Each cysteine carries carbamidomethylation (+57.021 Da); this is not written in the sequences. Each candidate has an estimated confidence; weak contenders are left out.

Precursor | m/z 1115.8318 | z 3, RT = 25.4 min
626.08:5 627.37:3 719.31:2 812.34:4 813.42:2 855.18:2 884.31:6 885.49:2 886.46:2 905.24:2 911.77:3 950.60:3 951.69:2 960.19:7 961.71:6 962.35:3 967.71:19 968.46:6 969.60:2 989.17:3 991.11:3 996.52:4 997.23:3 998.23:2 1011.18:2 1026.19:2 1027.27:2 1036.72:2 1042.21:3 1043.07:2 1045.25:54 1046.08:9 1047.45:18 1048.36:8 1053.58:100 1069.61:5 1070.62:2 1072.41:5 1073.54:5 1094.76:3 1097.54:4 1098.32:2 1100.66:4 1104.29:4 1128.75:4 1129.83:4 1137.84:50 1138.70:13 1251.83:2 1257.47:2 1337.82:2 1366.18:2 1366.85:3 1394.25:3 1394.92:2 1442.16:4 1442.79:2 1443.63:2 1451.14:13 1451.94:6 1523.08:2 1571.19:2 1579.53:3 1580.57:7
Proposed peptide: GM(+15.99)PGSP(+15.99)GGP(+15.99)GNDGKPGP(+15.99)P(+15.99)GSQGESGRP(+15.99)GPP(+15.99)GPSGPR, probability 25% or GMP(+15.99)GSP(+15.99)GGP(+15.99)GNDGKPGP(+15.99)P(+15.99)GSQGESGRPGPP(+15.99)GP(+15.99)SGPR, probability 5%
Too few site-determining ions to place the modification firmly.
Annotated peaks (top candidate): 950.60 [y10], 967.71 [y31^3 or y20^2], 1045.25 [y22^2], 1072.41 [b12], 1137.84 [y24^2], 1257.47 [b14], 1394.25 [y30^2], 1451.14 [y31^2], 1571.19 [y34^2]

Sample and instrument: Species: Mus musculus. Experimental condition: strain: C57BL/6J; material: soleus muscle; treatment: hypergravity. Digest: trypsin. Acquisition was done on LTQ Orbitrap Elite. Fragment tolerance: 0.5 m/z.